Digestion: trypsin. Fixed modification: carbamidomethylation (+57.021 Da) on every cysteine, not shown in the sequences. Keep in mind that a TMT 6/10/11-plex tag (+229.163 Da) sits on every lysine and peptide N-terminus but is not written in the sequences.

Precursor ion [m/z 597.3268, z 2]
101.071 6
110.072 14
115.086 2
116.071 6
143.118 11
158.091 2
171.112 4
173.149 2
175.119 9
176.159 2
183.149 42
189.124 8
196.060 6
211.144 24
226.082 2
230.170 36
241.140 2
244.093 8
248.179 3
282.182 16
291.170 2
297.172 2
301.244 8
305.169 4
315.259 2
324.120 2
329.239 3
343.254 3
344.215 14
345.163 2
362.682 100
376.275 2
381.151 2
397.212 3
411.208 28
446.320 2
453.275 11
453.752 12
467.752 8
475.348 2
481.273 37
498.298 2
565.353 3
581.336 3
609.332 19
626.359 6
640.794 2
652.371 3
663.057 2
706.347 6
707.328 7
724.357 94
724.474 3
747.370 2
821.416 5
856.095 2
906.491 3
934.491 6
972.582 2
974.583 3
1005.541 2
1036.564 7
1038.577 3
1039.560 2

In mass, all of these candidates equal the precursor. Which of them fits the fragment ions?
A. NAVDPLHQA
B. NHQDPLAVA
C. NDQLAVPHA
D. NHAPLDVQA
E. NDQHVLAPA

Final answer: B, NHQDPLAVA. Looking at matched b and y ions, we get 1 for A, 11 for B, 1 for C, 2 for D and 3 for E.

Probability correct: 0.99
Ions assigned: 189.12 [y(2)], 344.22 [b(1)], 481.27 [b(2)], 609.33 [b(3)], 724.36 [b(4)], 362.68 [b(4) 2+], 821.42 [b(5)], 411.21 [b(5) 2+], 934.49 [b(6)], 467.75 [b(6) 2+], 1005.54 [b(7)], 171.11 [y(2)-H2O], 706.35 [b(4)-H2O], 707.33 [b(4)-NH3], 453.28 [a(2)], 581.34 [a(3)], 183.15 [internal PL-CO], 211.14 [internal PL], 244.09 [internal QD], 282.18 [internal PLA], 381.15 [internal HQD], 101.07 [imm(Q)], 110.07 [imm(H)], 230.17 [cleaved tag]